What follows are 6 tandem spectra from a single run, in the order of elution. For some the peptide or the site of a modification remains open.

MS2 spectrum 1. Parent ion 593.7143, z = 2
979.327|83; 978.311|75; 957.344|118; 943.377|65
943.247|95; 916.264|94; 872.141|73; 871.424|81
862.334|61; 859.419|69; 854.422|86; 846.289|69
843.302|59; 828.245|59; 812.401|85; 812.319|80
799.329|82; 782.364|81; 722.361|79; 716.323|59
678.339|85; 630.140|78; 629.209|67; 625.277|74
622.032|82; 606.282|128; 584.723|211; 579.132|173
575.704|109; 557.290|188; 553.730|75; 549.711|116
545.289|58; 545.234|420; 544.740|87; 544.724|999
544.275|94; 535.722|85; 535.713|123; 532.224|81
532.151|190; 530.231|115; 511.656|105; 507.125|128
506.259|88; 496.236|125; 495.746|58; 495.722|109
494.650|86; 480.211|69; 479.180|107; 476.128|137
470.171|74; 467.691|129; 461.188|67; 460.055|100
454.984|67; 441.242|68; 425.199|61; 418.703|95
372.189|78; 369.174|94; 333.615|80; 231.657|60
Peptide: HAEPS[Phospho]SS[Phospho]PSK (long shot) / HAEPSSS[Phospho]PS[Phospho]K (long shot) / HAEPS[Phospho]SSPS[Phospho]K (long shot) / HAEPSS[Phospho]S[Phospho]PSK (long shot)
Interpreted peaks, taking the likeliest candidate:
978.311  y8+
511.656  b9-H2O++
544.724  parent-H3PO4++

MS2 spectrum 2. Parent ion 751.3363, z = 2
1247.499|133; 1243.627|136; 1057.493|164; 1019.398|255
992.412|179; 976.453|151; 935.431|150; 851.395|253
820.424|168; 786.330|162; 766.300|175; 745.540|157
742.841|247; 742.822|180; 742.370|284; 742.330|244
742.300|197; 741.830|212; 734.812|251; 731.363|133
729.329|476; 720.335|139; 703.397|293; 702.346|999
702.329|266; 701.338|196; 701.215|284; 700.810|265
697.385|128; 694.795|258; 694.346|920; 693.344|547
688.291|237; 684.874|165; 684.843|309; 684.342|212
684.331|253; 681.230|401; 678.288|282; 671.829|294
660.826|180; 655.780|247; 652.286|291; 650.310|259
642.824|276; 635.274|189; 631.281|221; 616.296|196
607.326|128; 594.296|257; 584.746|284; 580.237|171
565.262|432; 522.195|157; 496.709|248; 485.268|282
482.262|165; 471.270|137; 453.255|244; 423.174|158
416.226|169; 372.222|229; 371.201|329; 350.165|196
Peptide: TPLTS[Phospho]ADEHVHSK (toss-up) / T[Phospho]PLTSADEHVHSK (long shot) / TPLT[Phospho]SADEHVHSK (long shot)
Protein match: Centrosomal protein of 170 kDa (CEP170, Q5SW79)
Interpreted peaks, taking the likeliest candidate:
371.201  y3+
607.326  y5+
851.395  y7+
652.286  y11++
700.810  y12++
580.237  b5+
766.300  b7+
678.288  b12++
482.262  b5-H3PO4+
702.346  parent-H3PO4++
742.330  parent-H2O++
742.822  parent-NH3++

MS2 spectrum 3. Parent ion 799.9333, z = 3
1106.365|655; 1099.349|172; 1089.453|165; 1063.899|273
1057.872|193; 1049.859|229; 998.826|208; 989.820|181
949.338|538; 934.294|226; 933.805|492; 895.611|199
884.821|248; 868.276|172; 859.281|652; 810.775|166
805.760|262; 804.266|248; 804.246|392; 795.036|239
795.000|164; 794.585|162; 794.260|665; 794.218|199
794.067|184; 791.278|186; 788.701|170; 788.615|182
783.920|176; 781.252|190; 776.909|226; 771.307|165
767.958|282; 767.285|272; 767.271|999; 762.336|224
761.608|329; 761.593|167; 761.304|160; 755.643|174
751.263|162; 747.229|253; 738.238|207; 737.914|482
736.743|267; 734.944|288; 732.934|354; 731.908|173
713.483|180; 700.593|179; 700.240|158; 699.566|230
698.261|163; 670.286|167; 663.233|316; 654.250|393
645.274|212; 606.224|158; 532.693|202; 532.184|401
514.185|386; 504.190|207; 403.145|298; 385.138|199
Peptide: GEDTEMQNDS[Phospho]FHS[Phospho]DSHMDR (very likely) / GEDTEMQNDSFHS[Phospho]DS[Phospho]HMDR (long shot)
Calculated monoisotopic mass: 2396.7712 Da
Error: +2.8 ppm
Protein match: Protein IWS1 homolog (IWS1, Q96ST2)
Interpreted peaks, taking the likeliest candidate:
645.274  y5+
532.693  y8++
606.224  y9++
747.229  y11++
804.246  y12++
868.276  y13++
933.805  y14++
699.566  y16+++
1106.365  y17++
403.145  b4+
532.184  b5+
663.233  b6+
791.278  b7+
738.238  y11-H2O++
859.281  y13-H2O++
884.821  y14-H3PO4++
949.338  y15-H3PO4++
989.820  y15-NH3++
385.138  b4-H2O+
514.185  b5-H2O+
504.190  a5+
767.271  parent-H3PO4+++
794.260  parent-NH3+++

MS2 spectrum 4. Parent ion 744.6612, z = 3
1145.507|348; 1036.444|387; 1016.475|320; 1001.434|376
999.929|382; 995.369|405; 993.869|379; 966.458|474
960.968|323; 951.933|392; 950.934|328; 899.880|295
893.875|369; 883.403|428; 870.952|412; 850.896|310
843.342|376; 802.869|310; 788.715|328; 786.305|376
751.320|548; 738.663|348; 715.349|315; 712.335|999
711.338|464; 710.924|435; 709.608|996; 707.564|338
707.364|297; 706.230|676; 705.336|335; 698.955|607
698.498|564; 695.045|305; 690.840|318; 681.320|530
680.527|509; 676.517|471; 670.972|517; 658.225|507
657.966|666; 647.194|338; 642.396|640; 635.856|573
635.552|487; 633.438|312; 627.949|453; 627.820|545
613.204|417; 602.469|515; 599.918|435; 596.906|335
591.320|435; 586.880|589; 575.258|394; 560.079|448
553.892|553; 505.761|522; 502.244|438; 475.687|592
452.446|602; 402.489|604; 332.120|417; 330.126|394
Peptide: MAEELKPMDTDKES[Phospho]IAESK (likely) / MAEELKPMDT[Phospho]DKESIAESK (long shot)
Protein match: Protein O-GlcNAcase (OGA, O60502)
Interpreted peaks, taking the likeliest candidate:
843.342  y7+
950.934  y16++
899.880  b15++
999.929  b17++
966.458  y17-H3PO4++
751.320  b13-NH3++
850.896  b15-H3PO4++
738.663  parent-H2O+++

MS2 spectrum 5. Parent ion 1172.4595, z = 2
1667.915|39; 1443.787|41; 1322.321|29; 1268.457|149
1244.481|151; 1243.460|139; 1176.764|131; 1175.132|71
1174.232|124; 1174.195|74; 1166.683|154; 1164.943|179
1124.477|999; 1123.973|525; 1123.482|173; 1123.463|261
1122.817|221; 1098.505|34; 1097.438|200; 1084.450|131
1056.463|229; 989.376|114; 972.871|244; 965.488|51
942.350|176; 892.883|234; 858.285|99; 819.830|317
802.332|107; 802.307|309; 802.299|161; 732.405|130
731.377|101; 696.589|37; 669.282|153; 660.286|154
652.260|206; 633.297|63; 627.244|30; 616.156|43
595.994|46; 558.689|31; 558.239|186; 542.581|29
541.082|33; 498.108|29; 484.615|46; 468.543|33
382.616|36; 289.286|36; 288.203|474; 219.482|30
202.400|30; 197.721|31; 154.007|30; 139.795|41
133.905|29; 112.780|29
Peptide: EEGELEDGEIS[Phospho]DDDNNSQIR (very likely)
Calculated monoisotopic mass: 2342.9024 Da
Error: +0.9 ppm
Protein match: Zinc finger C3H1 domain-containing protein (ZFC3H1, O60293)
Interpreted peaks:
288.203  y2+
731.377  y6+
1243.460  y10+
558.239  b5+
802.307  b7+
1268.457  b11+
1123.463  parent-H3PO4++
1123.973  parent-H3PO4++ isotope
1124.477  parent-H3PO4++ 2nd isotope

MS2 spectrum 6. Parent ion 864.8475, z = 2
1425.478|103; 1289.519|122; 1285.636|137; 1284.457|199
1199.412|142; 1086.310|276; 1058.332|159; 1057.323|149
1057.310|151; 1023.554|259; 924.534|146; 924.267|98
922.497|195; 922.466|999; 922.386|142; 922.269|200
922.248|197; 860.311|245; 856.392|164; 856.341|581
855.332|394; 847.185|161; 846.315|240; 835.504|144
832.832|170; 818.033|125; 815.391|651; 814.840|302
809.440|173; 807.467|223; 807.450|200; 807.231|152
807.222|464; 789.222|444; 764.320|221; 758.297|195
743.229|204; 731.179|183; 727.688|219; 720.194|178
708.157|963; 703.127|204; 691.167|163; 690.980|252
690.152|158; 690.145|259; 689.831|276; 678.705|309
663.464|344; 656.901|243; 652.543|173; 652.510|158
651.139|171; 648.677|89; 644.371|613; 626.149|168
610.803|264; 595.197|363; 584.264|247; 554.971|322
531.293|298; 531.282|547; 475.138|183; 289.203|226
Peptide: SDY[Phospho]DM[Oxidation]VDYLNELR (very likely)
Calculated monoisotopic mass: 1727.6750 Da
Error: +3.2 ppm
Protein match: Importin subunit beta-1 (KPNB1, Q14974)
Interpreted peaks:
531.293  y4+
644.371  y5+
807.450  y6+
922.466  y7+
708.157  b5+
807.231  b6+
922.248  b7+
690.145  b5-H2O+
743.229  b6-CH4SO+
789.222  b6-H2O+
856.341  parent-NH3++

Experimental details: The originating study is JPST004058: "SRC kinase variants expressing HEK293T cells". This sample is of Homo sapiens origin. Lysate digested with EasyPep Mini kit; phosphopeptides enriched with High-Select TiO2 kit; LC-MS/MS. Proteolytic enzyme: trypsin.